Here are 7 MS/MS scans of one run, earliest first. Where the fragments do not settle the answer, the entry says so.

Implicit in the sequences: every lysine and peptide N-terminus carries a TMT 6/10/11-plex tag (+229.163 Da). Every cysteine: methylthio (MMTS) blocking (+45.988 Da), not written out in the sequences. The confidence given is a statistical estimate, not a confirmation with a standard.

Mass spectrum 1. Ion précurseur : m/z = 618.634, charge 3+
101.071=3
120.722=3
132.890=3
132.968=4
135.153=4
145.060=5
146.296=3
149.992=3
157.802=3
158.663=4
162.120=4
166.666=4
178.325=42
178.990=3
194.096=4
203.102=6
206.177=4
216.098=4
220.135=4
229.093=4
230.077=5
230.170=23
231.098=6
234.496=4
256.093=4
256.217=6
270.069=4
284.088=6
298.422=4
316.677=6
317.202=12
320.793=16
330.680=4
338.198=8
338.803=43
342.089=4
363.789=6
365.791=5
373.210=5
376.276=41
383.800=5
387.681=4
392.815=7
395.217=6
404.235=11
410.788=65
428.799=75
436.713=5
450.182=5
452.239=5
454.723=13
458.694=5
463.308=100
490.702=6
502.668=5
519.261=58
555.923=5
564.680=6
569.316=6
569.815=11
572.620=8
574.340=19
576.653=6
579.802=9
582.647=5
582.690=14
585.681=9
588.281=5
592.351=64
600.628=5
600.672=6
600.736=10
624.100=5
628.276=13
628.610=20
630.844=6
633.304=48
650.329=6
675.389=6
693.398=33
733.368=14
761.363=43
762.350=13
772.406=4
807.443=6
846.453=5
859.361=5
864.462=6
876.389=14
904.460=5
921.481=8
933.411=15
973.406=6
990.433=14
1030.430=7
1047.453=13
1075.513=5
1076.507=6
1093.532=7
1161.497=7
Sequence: SSDNQN(+0.98)GGGNTESK [95%]
Monoisotopic mass: 1852.8805 Da
Organism: Mus musculus
Precursor neutral mass: 1852.880 Da
Ions assigned: 376.276 (y1) | 463.308 (y2) | 592.351 (y3) | 693.398 (y4) | 807.443 (y5) | 864.462 (y6) | 921.481 (y7) | 1093.532 (y9) | 317.202 (b1) | 404.235 (b2) | 519.261 (b3) | 633.304 (b4) | 761.363 (b5) | 876.389 (b6) | 933.411 (b7) | 990.433 (b8) | 1047.453 (b9) | 1161.497 (b10) | 574.340 (y3-H2O) | 675.389 (y4-H2O) | 338.198 (y4-H2O++) | 395.217 (y5-H2O++) | 846.453 (y6-H2O) | 904.460 (y7-NH3) | 452.239 (y7-H2O++) | 1075.513 (y9-H2O) | 1076.507 (y9-NH3) | 859.361 (b6-NH3) | 973.406 (b8-NH3) | 1030.430 (b9-NH3) | 733.368 (a5) | 203.102 (int(TE-CO)) | 216.098 (int(NT)) | 229.093 (int(GGN)) | 230.077 (int(DN)) | 231.098 (int(TE)) | 101.071 (immonium Q) | 230.170 (cleaved tag)

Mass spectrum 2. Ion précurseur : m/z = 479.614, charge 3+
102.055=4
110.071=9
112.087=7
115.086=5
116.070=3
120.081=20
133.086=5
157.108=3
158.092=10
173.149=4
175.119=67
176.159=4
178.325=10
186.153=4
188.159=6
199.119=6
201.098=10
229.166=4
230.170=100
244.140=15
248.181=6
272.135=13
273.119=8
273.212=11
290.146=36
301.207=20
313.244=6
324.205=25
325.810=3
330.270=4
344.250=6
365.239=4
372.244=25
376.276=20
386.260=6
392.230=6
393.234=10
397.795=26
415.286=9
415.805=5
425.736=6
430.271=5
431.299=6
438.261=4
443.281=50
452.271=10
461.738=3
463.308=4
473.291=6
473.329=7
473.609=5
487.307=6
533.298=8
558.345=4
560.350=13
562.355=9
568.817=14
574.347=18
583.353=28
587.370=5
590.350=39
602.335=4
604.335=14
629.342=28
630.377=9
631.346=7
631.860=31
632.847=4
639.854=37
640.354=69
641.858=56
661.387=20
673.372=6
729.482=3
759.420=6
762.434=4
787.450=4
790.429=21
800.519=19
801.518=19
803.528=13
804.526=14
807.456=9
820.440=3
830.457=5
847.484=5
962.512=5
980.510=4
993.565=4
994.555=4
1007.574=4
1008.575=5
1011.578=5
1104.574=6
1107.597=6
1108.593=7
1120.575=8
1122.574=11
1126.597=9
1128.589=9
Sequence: AAAFAEKN(+0.98)R [99%]
Monoisotopic mass: 1435.8189 Da
Organism: Mus musculus
Precursor neutral mass: 1435.820 Da
Ions assigned: 175.119 (y1) | 290.146 (y2) | 324.205 (y3++) | 847.484 (y5) | 994.555 (y6) | 533.298 (y7++) | 568.817 (y8++) | 301.207 (b1) | 372.244 (b2) | 443.281 (b3) | 590.350 (b4) | 661.387 (b5) | 790.429 (b6) | 574.347 (b7++) | 631.860 (b8++) | 157.108 (y1-H2O) | 158.092 (y1-NH3) | 272.135 (y2-H2O) | 273.119 (y2-NH3) | 630.377 (y3-NH3) | 759.420 (y4-NH3) | 830.457 (y5-NH3) | 273.212 (a1) | 344.250 (a2) | 415.286 (a3) | 562.355 (a4) | 762.434 (a6) | 473.609 (precursor-H2O+++) | 558.345 (int(AEK)) | 602.335 (int(EKN(+0.98))) | 673.372 (int(AEKN(+0.98))) | 102.055 (immonium E) | 112.087 (immonium R-NH3) | 120.081 (immonium F) | 230.170 (cleaved tag)

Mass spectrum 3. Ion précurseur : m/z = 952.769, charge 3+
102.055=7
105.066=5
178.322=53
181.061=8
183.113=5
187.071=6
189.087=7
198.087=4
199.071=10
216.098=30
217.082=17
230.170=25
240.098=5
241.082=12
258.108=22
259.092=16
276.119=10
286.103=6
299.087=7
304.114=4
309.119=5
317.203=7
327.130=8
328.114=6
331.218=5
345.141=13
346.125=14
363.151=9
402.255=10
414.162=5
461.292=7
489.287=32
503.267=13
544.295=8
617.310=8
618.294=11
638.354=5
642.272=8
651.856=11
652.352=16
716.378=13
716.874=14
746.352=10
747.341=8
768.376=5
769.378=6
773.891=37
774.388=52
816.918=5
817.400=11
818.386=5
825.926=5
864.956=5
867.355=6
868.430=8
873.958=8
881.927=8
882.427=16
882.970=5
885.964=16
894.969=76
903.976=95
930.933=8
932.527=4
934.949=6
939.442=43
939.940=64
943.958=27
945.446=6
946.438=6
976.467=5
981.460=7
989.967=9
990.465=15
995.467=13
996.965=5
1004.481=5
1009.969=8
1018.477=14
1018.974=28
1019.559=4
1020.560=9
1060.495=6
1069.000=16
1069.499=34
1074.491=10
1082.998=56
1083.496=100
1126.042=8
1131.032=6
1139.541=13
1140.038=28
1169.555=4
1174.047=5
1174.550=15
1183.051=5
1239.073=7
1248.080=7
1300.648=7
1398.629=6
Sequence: SGENEAQKEDSEDTGELSESQE [99%]
Monoisotopic mass: 2855.2834 Da
Organism: Mus musculus
Precursor neutral mass: 2855.285 Da
Ions assigned: 276.119 (y2) | 363.151 (y3) | 317.203 (b1) | 503.267 (b3) | 617.310 (b4) | 746.352 (b5) | 945.446 (b7) | 651.856 (b8++) | 716.378 (b9++) | 773.891 (b10++) | 881.927 (b12++) | 939.442 (b13++) | 989.967 (b14++) | 1018.477 (b15++) | 1082.998 (b16++) | 1139.541 (b17++) | 1183.051 (b18++) | 258.108 (y2-H2O) | 259.092 (y2-NH3) | 345.141 (y3-H2O) | 346.125 (y3-NH3) | 930.933 (b13-NH3++) | 981.460 (b14-NH3++) | 1009.969 (b15-NH3++) | 1074.491 (b16-NH3++) | 1131.032 (b17-NH3++) | 1174.047 (b18-H2O++) | 1174.550 (b18-NH3++) | 1239.073 (b19-NH3++) | 286.103 (int(SES-H2O)) | 304.114 (int(SES)) | 102.055 (immonium E) | 230.170 (cleaved tag) | 652.352 (b8++ 13C) | 716.874 (b9++ 13C) | 774.388 (b10++ 13C) | 882.427 (b12++ 13C) | 939.940 (b13++ 13C) | 990.465 (b14++ 13C) | 1018.974 (b15++ 13C) | 1083.496 (b16++ 13C) | 1140.038 (b17++ 13C)

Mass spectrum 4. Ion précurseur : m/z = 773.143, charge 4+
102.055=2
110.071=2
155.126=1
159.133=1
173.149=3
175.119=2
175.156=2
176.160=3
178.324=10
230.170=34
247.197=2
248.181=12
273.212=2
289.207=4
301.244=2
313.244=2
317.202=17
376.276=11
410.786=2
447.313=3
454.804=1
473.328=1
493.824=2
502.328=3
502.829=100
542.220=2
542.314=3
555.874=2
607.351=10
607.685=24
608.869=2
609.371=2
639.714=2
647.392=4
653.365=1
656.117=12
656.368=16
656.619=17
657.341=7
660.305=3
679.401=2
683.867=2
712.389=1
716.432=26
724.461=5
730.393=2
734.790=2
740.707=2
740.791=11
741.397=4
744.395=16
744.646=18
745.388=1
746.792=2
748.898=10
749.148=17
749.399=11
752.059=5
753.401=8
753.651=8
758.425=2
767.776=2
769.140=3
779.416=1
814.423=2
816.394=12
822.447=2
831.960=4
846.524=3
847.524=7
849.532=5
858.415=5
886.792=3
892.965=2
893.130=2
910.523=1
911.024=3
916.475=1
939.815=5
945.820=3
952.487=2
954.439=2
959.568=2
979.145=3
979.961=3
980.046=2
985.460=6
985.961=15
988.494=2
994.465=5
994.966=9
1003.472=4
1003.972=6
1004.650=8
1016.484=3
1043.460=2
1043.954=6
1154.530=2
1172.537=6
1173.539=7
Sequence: SPGAN(+0.98)S(+79.97)NSASSPKCPDPSSKK [75%] or SPGANS(+79.97)N(+0.98)SASSPKCPDPSSKK [5%]
Precursor neutral mass: 3088.543 Da
Ions assigned under the best match: 376.276 (y1) | 410.786 (y3++) | 1004.650 (y5) | 502.829 (y5++) | 608.869 (y7++) | 910.523 (y10++) | 607.351 (y10+++) | 317.202 (b1) | 542.314 (b4) | 657.341 (b5) | 1043.460 (b16++) | 493.824 (y5-H2O++) | 1172.537 (b11-H3PO4) | 994.465 (b16-H3PO4++) | 289.207 (a1) | 816.394 (int(PKCPD)) | 230.170 (cleaved tag) | 609.371 (y7++ 13C) | 911.024 (y10++ 13C) | 994.966 (b16-H3PO4++ 13C) | 1173.539 (b11-H3PO4 13C)

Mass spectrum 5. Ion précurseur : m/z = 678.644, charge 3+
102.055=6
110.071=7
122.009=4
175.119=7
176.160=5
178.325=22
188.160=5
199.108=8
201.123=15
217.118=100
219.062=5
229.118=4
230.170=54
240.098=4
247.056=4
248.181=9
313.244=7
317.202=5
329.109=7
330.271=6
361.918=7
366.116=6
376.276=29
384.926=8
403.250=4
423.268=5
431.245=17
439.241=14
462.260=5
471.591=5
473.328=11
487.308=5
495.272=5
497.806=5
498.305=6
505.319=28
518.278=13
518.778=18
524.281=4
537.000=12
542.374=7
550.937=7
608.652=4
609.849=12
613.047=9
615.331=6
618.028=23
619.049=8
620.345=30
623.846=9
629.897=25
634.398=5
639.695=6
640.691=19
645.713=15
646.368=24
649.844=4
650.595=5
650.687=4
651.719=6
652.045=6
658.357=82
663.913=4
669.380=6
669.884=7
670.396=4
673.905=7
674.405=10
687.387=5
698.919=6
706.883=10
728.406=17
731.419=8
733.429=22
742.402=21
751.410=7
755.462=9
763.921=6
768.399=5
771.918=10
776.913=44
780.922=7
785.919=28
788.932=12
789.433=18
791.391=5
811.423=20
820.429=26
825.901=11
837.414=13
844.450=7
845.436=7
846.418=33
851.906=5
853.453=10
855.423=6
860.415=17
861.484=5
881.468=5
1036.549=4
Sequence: SNPSHQRPLS(+79.97)PASCPT [99%]
Monoisotopic mass: 2032.9063 Da
Organism: Mus musculus
Precursor neutral mass: 2032.910 Da
Ions assigned: 217.118 (y2) | 366.116 (y3) | 317.202 (b1) | 431.245 (b2) | 615.331 (b4) | 1036.549 (b7) | 518.778 (b7++) | 623.846 (b9++) | 791.391 (b12++) | 102.055 (y1-H2O) | 199.108 (y2-H2O) | 658.357 (b10-H3PO4++) | 706.883 (b11-H3PO4++) | 742.402 (b12-H3PO4++) | 785.919 (b13-H3PO4++) | 825.901 (b13-H2O++) | 860.415 (b14-H3PO4++) | 403.250 (a2) | 110.071 (immonium H) | 230.170 (cleaved tag)

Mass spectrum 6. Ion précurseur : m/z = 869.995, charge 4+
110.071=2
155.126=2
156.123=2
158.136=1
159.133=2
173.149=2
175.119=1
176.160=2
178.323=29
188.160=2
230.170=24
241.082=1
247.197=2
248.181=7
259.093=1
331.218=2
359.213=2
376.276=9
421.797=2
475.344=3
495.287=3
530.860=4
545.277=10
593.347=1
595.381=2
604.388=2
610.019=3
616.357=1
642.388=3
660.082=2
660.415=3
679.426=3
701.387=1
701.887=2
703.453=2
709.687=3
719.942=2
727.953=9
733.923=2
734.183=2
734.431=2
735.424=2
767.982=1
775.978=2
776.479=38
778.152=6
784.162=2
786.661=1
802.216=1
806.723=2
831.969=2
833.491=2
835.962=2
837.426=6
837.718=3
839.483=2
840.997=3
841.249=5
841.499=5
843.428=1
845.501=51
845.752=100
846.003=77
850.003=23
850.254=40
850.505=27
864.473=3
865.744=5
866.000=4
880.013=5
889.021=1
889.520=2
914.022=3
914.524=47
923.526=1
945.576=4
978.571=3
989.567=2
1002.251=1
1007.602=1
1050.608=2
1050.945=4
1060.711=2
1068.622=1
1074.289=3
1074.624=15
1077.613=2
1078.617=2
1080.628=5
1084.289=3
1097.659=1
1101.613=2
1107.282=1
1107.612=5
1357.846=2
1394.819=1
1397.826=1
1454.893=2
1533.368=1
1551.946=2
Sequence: EADSKPVSQKS(+79.97)PPPAEKVEVK at M+1 [65%] or EADSKPVS(+79.97)Q(+0.98)KSPPPAEKVEVK [15%] or EADSKPVS(+79.97)QKSPPPAEKVEVK at M+1 [5%]
Organism: Mus musculus
Precursor neutral mass: 3475.951 Da (M+1 peak)
Ions assigned under the best match: 376.276 (y1) | 475.344 (y2) | 604.388 (y3) | 703.453 (y4) | 1060.711 (y5) | 530.860 (y5++) | 595.381 (y6++) | 1357.846 (y8) | 679.426 (y8++) | 1454.893 (y9) | 727.953 (y9++) | 1551.946 (y10) | 776.479 (y10++) | 735.424 (y13+++) | 359.213 (b1) | 545.277 (b3) | 989.567 (b5) | 495.287 (b5++) | 593.347 (b7++) | 331.218 (a1) | 230.170 (cleaved tag)

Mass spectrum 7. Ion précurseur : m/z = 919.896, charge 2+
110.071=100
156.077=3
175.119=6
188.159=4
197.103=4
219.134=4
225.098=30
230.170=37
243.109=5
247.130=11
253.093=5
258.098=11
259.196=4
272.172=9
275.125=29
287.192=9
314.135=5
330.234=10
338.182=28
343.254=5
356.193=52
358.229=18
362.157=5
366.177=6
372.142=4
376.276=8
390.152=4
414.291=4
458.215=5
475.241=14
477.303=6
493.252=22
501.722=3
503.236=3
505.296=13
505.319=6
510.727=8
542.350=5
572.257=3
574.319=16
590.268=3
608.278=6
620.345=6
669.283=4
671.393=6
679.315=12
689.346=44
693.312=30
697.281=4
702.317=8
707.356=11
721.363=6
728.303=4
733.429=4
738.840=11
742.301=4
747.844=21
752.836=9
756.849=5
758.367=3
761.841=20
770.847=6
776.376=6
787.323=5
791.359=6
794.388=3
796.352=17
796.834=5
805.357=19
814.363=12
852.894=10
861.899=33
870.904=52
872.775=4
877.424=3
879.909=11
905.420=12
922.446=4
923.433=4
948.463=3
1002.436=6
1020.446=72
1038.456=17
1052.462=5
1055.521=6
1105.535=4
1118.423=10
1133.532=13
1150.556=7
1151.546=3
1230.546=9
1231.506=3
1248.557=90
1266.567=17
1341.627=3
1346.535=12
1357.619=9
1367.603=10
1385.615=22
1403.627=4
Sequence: GAFS(+79.97)DSEDIDHHSL [98%]
Monoisotopic mass: 1837.7723 Da
Organism: Mus musculus
Precursor neutral mass: 1837.777 Da
Ions assigned: 219.134 (y2) | 356.193 (y3) | 493.252 (y4) | 608.278 (y5) | 721.363 (y6) | 1052.462 (y9) | 287.192 (b1) | 358.229 (b2) | 505.296 (b3) | 787.323 (b5) | 1118.423 (b8) | 1231.506 (b9) | 1346.535 (b10) | 742.301 (b11++) | 338.182 (y3-H2O) | 475.241 (y4-H2O) | 590.268 (y5-H2O) | 574.319 (b4-H3PO4) | 689.346 (b5-H3PO4) | 776.376 (b6-H3PO4) | 905.420 (b7-H3PO4) | 1020.446 (b8-H3PO4) | 1133.532 (b9-H3PO4) | 1248.557 (b10-H3PO4) | 1385.615 (b11-H3PO4) | 693.312 (b11-H3PO4++) | 761.841 (b12-H3PO4++) | 805.357 (b13-H3PO4++) | 259.196 (a1) | 330.234 (a2) | 477.303 (a3) | 870.904 (precursor-H3PO4++) | 197.103 (int(HS-CO)) | 225.098 (int(HS)) | 247.130 (int(HH-CO)) | 253.093 (int(DH)) | 275.125 (int(HH)) | 362.157 (int(HHS)) | 366.177 (int(IDH)) | 390.152 (int(DHH)) | 503.236 (int(IDHH)) | 110.071 (immonium H) | 230.170 (cleaved tag)

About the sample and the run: The sample originates from Mus musculus. Recorded for this sample: strain: C57BL/6J; material: quadriceps muscle; extract: TiO2 phosphopeptide enrichment (acetyl-lysine flow-through); sex: male; mixed groups: young, aged, aged + Corylin, pooled reference. Digested with trypsin. These spectra were measured on Orbitrap Fusion Lumos.